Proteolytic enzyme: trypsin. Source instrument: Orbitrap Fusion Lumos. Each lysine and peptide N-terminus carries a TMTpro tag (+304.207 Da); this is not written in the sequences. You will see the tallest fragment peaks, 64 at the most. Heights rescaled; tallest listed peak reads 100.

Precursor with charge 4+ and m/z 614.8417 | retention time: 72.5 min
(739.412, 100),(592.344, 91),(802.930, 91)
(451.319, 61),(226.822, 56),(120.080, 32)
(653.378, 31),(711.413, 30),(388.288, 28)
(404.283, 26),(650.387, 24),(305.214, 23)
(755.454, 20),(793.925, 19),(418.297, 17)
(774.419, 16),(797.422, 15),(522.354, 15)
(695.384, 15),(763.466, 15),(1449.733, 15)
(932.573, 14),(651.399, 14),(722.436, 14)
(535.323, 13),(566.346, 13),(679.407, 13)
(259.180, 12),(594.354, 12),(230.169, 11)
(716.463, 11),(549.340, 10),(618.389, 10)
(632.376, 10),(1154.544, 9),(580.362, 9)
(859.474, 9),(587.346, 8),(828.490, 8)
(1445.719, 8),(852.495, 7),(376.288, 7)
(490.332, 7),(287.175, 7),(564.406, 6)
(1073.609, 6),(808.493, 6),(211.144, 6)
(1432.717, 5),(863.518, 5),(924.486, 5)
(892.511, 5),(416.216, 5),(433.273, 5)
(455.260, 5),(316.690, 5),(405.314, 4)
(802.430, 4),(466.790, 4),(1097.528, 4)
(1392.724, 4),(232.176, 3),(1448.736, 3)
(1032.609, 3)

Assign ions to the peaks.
{"451.319": "y1", "566.346": "y2", "653.378": "y3", "863.518": "y5", "594.354": "y8^2+", "695.384": "y10^2+", "774.419": "y12^2+", "802.930": "y13^2+", "859.474": "y14^2+", "404.283": "b1", "535.323": "b2", "592.344": "b3", "739.412": "b4", "852.495": "b5", "797.422": "b13^2+", "793.925": "y13-18^2+", "924.486": "y15-17^2+", "376.288": "a1", "711.413": "a4", "211.144": "internal-PI", "120.080": "imm F", "305.214": "intact tag"}

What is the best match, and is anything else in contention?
{"VMGFIGGTSDRPAPISDK": "high"}